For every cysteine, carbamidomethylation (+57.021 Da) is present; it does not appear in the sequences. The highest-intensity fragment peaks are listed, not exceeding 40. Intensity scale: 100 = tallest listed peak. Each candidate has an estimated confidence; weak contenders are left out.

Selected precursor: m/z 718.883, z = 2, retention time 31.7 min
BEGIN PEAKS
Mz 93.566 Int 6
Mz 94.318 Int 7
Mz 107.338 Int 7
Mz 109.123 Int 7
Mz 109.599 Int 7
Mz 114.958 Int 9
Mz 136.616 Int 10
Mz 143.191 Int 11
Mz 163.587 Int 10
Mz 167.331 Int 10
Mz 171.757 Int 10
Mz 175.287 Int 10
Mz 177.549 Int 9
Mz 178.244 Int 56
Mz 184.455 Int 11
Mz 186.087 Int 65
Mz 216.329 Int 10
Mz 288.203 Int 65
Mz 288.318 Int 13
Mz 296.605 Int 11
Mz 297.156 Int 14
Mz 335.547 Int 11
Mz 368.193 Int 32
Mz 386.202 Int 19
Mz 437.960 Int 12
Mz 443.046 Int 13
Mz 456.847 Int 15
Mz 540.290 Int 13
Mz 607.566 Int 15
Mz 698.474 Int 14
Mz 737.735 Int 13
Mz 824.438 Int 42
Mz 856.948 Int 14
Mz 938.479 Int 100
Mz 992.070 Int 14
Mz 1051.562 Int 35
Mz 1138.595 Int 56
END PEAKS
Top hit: ANLSINGNLHDIR
Reliability: confident, 99%
PTMs: none | Elemental formula: C60H101N21O20 | Bond coverage: 7 of 12 | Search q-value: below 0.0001 | Observed mass: 1435.751 Da
Fragment matches: b2 = 186.09, y2 = 288.20, b4-H2O = 368.19, b4 = 386.20, y4 = 540.29, y7 = 824.44, y8 = 938.48, y9 = 1051.56, y10 = 1138.60

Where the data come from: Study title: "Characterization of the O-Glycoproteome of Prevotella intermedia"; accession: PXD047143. Derived from Prevotella intermedia ATCC 25611 = DSM 20706. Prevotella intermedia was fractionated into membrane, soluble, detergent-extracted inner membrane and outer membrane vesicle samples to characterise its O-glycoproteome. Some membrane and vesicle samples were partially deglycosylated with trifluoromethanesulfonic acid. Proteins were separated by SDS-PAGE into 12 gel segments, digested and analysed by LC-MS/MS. Digestion: trypsin. The peptides were measured on Orbitrap Fusion Lumos.